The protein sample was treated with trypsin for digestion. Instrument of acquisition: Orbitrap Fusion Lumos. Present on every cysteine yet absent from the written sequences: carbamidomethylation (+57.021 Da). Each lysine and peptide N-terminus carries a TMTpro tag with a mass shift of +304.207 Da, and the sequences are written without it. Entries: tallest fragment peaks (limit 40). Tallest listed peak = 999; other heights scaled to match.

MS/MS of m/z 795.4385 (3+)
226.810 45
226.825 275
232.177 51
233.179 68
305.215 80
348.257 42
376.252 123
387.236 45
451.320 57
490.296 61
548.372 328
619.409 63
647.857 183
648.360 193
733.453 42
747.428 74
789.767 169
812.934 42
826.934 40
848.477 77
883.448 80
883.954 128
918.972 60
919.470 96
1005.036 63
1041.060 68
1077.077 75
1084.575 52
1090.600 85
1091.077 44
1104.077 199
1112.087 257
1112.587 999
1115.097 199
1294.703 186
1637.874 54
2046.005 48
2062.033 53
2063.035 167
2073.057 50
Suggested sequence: unknown